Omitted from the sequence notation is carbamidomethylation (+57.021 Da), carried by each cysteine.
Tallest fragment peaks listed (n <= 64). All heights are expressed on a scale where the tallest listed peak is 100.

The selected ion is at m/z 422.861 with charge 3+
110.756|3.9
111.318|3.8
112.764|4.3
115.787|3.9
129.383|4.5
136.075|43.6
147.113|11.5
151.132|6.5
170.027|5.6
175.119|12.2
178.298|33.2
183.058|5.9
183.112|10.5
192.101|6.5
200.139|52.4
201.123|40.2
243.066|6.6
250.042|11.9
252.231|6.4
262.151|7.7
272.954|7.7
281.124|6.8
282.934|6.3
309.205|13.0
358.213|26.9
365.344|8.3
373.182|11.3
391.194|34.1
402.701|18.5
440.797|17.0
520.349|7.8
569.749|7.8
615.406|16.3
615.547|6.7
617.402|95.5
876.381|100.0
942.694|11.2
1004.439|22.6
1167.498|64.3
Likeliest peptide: VYSLFLDESR + a calcium ion in place of two protons (+37.947 Da) (site open)
Confidence: 90%
Protein: RuvB-like 2 (RUVBL2, Q9Y230)
Species: Homo sapiens
Peaks accounted for: Imm-Y = 136.075, y1 = 175.119, y2 = 262.151, y3-H2O = 373.182, y3 = 391.194, b7 = 876.381, y8 = 1004.439, y9 = 1167.498

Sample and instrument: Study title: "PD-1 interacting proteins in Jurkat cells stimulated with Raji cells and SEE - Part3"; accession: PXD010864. The sample was sourced from Homo sapiens. The sample: strain: Jurkat T cells with Raji B cells; material: cell lysate; extract: Strep-Tactin affinity purification of PD-1 complexes. For digestion, trypsin was used. Data acquired on Orbitrap Fusion Lumos. These are deconvoluted peaks, so an ion of higher charge, the precursor included, can appear at its 1+ m/z.